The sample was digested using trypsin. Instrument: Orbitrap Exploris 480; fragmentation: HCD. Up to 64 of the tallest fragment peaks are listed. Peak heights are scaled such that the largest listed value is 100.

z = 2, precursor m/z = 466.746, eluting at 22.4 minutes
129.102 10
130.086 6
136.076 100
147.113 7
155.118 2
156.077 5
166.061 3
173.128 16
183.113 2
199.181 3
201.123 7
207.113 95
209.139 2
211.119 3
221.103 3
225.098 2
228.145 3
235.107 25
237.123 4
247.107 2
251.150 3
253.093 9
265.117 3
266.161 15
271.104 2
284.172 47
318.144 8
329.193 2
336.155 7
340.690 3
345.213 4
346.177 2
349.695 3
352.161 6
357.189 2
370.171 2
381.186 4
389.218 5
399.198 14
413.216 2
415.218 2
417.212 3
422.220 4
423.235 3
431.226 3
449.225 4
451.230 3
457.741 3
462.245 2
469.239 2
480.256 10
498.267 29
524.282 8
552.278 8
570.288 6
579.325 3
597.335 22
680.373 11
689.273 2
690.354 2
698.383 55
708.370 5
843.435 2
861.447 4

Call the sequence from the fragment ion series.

A neutral mass of 931.477 Da follows from the precursor at m/z 466.746 with charge 2+.

y series, read from the C-terminus, starting from water plus a proton (19.018):
y1 147.113: +128.095 = K
y2 284.172: +137.059 = H
y3 399.198: +115.026 = D
y4 498.267: +99.069 = V
y5 597.335: +99.068 = V
y6 698.383: +101.048 = T
y7 861.447: +163.064 = Y
From the last y ion to the intact peptide (MH+): 71.04 = A

The b-ion series, read from the N-terminus, with a start of 1.007 (one proton):
b2 235.107: +234.100 = a gap (could be A + Y, or F + S, or H + P, in either order)
b3 336.155: +101.048 = T

So the match is AYTVVDHK, and its mass works out to 931.476 Da.

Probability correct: 99%
Fragment assignments:
ion	m/z
y1-H2O	129.102
y1-NH3	130.086
immonium Y	136.076
y1	147.113
int. TV-CO	173.128
int. TV-H2O	183.113
int. TV	201.123
a2	207.113
int. DH-CO	225.098
b2	235.107
int. YT-CO	237.123
int. YT-H2O	247.107
int. DH	253.093
int. YT	265.117
y2-H2O	266.161
y2	284.172
b3-H2O	318.144
b3	336.155
y6-H2O(2+)	340.690
y6(2+)	349.695
int. VDH	352.161
y3-H2O	381.186
y3	399.198
int. TVVD	415.218
b4-H2O	417.212
y7-H2O(2+)	422.220
y7(2+)	431.226
int. VVDH	451.230
prec-H2O(2+)	457.741
y4-H2O	480.256
y4	498.267
y5-H2O	579.325
y5	597.335
y6-H2O	680.373
y6	698.383
y7-H2O	843.435
y7	861.447